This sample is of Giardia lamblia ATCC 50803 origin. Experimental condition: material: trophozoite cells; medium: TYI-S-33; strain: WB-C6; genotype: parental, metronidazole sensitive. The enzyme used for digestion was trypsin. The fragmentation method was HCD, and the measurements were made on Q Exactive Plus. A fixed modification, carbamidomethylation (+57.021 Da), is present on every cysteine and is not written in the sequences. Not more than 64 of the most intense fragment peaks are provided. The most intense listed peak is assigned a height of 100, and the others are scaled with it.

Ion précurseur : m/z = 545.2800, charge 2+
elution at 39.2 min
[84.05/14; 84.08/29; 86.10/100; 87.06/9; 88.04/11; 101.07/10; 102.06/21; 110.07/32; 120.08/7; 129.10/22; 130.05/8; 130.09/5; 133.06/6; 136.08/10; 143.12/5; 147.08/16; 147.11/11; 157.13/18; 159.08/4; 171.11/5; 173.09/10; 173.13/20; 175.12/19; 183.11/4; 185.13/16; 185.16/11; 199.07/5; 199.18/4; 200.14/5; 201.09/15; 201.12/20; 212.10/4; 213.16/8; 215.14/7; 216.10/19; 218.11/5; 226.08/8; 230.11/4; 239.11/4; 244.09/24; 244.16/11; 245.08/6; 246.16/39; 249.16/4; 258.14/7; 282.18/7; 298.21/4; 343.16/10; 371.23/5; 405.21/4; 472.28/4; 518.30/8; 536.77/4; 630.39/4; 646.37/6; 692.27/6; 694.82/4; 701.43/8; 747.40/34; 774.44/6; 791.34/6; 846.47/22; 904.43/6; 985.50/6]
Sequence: NEVTQLTER
ID confidence: 99%
Modified residues: none
Formula: C44H76N14O18
Monoisotopic mass: 1088.5462 Da
Precursor error: -0.7 ppm
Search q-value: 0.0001
Organism: Giardia intestinalis
Precursor neutral mass: 1088.545 Da
Order not fixed by the main ion series: N1-E2, T4-Q5, T7-E8
Peak annotations:
[84.05/14 (imm(E-18)); 84.08/29 (unassigned); 86.10/100 (imm(L/I)); 87.06/9 (a1); 88.04/11 (unassigned); 101.07/10 (imm(Q)); 102.06/21 (imm(E)); 110.07/32 (unassigned); 120.08/7 (unassigned); 129.10/22 (unassigned); 130.05/8 (unassigned); 130.09/5 (unassigned); 133.06/6 (unassigned); 136.08/10 (unassigned); 143.12/5 (unassigned); 147.08/16 (unassigned); 147.11/11 (unassigned); 157.13/18 (unassigned); 159.08/4 (unassigned); 171.11/5 (unassigned); 173.09/10 (unassigned); 173.13/20 (unassigned); 175.12/19 (y1); 183.11/4 (unassigned); 185.13/16 (unassigned); 185.16/11 (unassigned); 199.07/5 (unassigned); 199.18/4 (unassigned); 200.14/5 (unassigned); 201.09/15 (unassigned); 201.12/20 (unassigned); 212.10/4 (unassigned); 213.16/8 (unassigned); 215.14/7 (unassigned); 216.10/19 (a2); 218.11/5 (unassigned); 226.08/8 (b2-18); 230.11/4 (unassigned); 239.11/4 (unassigned); 244.09/24 (b2); 244.16/11 (unassigned); 245.08/6 (unassigned); 246.16/39 (unassigned); 249.16/4 (unassigned); 258.14/7 (unassigned); 282.18/7 (unassigned); 298.21/4 (unassigned); 343.16/10 (b3); 371.23/5 (unassigned); 405.21/4 (y3); 472.28/4 (unassigned); 518.30/8 (y4); 536.77/4 (unassigned); 630.39/4 (unassigned); 646.37/6 (unassigned); 692.27/6 (unassigned); 694.82/4 (unassigned); 701.43/8 (unassigned); 747.40/34 (y6); 774.44/6 (unassigned); 791.34/6 (unassigned); 846.47/22 (y7); 904.43/6 (unassigned); 985.50/6 (unassigned)]